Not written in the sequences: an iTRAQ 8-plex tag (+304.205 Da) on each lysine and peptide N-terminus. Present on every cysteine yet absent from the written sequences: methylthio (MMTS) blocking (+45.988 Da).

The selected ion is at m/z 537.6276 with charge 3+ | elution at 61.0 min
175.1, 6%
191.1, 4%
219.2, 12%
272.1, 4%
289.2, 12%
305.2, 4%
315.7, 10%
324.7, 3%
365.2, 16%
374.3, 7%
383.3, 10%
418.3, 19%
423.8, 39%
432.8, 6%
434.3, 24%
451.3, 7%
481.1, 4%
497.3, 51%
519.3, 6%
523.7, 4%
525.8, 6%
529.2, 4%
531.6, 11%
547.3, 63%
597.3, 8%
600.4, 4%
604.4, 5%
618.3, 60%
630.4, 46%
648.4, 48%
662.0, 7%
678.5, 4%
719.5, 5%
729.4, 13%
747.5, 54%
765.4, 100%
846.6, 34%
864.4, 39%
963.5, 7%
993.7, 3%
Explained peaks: 175.1 = y1 | 272.1 = y2-17 | 289.2 = y2 | 383.3 = y6^2 | 418.3 = y3 | 423.8 = b5^2 | 432.8 = y7^2 | 434.3 = b1 | 497.3 = b6^2 | 519.3 = a2 | 531.6 = p-18^3 | 547.3 = y4 | 597.3 = b8^2 | 618.3 = y5 | 630.4 = b3-18 | 648.4 = b3 | 662.0 = b9^2 | 729.4 = b4-18 | 747.5 = b4 | 765.4 = y6 | 846.6 = b5 | 864.4 = y7 | 963.5 = y8 | 993.7 = b6
Top hit: ELTVVFAEENR (very high, 99%)
Molecular formula: C64[13C]7H115N18[15N]O23
Monoisotopic mass: 1609.8618 Da
Error: -0.5 ppm
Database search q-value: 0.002
Order not shown by the fragments: L2-T3

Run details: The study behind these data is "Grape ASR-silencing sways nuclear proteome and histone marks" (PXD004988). organism=Vitis vinifera. Sample details: strain: 41B embryogenic cell line; material: nuclei of embryogenic suspension cells; medium: half-strength MS medium with glycerol, maltose and naphthoxyacetic acid; extract: NaCl fraction (nucleosolic proteins); itraq mix: wild type (4 channels) and VvMSA-RNAi (4 channels). The enzyme used for digestion was trypsin. Spectra from LTQ Orbitrap Velos. Expect fragment mass errors of up to 0.5 m/z.